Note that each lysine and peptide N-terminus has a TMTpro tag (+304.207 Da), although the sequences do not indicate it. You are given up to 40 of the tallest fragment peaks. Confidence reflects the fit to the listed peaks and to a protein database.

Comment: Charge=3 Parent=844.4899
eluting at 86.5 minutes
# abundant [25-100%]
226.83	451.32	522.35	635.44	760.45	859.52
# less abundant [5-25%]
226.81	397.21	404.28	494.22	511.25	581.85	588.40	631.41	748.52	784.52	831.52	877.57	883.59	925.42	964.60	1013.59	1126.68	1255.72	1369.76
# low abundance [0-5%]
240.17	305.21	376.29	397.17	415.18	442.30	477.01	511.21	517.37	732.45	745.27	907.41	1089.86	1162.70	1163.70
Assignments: 451.32 y1 +K; 522.35 y2 +A; 635.44 y3 +L; 748.52 y4 +L; 877.57 y5 +E; 964.60 y6 +S; 1162.70 y8 +PT; 581.85 y8^2; 404.28 b1 +V; 517.37 b2 +L; 631.41 b3 +N; 760.45 b4 +E; 859.52 b5 +V; 1013.59 b7 +PG; 1126.68 b8 +L; 1255.72 b9 +E; 1369.76 b10 +N; 376.29 a1; 732.45 a4; 831.52 a5; 397.21 internal PGLE; 415.18 internal PTSE; 511.25 internal PGLEN; 305.21 whole tag; 1163.70 y8 isotope
ID: VLNEVPGLENPTSELLAK
ID confidence: 99%
Mods: only the fixed ones
Explained intensity: 77%
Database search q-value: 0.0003
Source protein: 6-carboxy-5,6,7,8-tetrahydropterin synthase (ygcM, Q6MLY9)
Position in protein: 87-104
Organism: Bdellovibrio bacteriovorus
Order taken from the database: P6-G7, P11-T12

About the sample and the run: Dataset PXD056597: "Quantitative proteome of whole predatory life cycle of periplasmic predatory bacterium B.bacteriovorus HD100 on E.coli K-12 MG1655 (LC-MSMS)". Origin (species): Bdellovibrio bacteriovorus HD100. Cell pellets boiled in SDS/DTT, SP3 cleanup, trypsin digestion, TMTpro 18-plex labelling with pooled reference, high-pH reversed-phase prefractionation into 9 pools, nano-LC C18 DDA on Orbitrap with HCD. Digestion was done with trypsin. Which instrument? Orbitrap Fusion Lumos.